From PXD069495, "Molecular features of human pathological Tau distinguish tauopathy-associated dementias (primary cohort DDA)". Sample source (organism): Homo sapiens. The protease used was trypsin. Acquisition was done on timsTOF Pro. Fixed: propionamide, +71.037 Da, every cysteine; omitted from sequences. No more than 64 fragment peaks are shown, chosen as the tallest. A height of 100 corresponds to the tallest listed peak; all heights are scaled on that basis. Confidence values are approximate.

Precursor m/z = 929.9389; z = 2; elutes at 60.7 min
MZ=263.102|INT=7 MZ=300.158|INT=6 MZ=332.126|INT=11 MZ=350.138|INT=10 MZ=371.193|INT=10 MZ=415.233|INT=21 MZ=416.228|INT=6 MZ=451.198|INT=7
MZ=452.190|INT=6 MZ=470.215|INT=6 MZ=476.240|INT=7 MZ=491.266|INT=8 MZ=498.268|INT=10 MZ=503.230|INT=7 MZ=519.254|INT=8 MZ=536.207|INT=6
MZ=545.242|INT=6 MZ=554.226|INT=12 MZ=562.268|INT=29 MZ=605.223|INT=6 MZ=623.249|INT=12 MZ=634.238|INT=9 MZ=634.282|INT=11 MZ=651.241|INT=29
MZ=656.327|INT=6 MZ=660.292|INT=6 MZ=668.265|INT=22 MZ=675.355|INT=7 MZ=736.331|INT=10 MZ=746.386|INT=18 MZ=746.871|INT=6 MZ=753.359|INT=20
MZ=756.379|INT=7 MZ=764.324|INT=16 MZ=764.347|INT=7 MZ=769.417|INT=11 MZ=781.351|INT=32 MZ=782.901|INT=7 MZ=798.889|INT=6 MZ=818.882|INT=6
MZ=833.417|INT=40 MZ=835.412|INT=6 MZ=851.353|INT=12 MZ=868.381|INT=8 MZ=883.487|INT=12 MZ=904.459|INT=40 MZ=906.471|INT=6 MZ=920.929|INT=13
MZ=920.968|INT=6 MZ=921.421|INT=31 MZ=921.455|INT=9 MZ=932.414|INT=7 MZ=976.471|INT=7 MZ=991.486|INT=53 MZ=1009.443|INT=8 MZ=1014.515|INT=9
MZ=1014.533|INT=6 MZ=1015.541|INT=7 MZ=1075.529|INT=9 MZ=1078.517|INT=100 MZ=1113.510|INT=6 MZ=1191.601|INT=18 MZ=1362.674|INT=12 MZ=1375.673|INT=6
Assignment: FDSFGNLSSASAIM(ox)GNPK
Conf.: very likely
PTMs: oxidation on M14 | Elemental formula: C80H123N21O28S | Theoretical neutral mass: 1857.8567 Da | Precursor mass error: +3.5 ppm | Matched intensity: 70% | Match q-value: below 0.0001 | Cleavage: one end was not made by the enzyme | Residues the ladder does not order: F1-D2, G15-K18
Explained peaks: 263.102 -> b2; 332.126 -> b3-H2O; 350.138 -> b3; 415.233 -> y4; 498.268 -> y5-CH4SO; 536.207 -> b5-H2O; 545.242 -> y5-NH3; 554.226 -> b5; 562.268 -> y5; 651.241 -> b6-NH3; 668.265 -> b6; 675.355 -> y6; 746.386 -> y7; 753.359 -> a7; 764.324 -> b7-NH3; 769.417 -> y8-CH4SO; 781.351 -> b7; 798.889 -> y16++; 833.417 -> y8; 851.353 -> b8-NH3; 868.381 -> b8; 904.459 -> y9; 920.929 -> precursor-H2O++; 921.421 -> precursor-NH3++; 991.486 -> y10; 1014.515 -> y11-CH4SO; 1078.517 -> y11; 1191.601 -> y12; 1362.674 -> y14